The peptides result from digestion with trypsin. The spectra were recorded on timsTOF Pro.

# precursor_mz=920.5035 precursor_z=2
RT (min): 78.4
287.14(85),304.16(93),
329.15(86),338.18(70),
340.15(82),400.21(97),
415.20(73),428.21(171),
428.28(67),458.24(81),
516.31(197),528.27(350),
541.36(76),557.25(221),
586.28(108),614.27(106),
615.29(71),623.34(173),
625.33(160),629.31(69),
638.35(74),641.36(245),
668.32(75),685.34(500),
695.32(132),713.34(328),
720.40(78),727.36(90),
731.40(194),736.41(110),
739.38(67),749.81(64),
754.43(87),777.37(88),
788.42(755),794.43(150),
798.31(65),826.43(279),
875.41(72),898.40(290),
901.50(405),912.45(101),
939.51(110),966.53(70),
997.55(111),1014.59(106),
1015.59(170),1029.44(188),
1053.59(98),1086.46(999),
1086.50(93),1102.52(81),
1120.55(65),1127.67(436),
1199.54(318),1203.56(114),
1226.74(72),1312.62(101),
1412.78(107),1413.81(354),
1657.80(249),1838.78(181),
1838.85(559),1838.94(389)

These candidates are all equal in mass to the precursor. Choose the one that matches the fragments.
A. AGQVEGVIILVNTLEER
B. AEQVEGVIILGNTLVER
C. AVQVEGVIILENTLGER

B, namely AEQVEGVIILGNTLVER. Matched b and y ions per candidate: 1 for A, 16 for B and 1 for C.

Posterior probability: 99%
Fragment matches: 788.42 [y7], 685.34 [a7], 1127.67 [y10], 901.50 [y8], 713.34 [b7], 826.43 [b8], 557.25 [b5], 516.31 [y4], 731.40 [y6], 428.21 [b4], 695.32 [b7-H2O], 997.55 [y9-NH3], 939.51 [b9], 586.28 [a6], 1412.78 [y13], 614.27 [b6], 1014.59 [y9], 400.21 [a4], 304.16 [y2], 329.15 [b3], 287.14 [y2-NH3], 1226.74 [y11]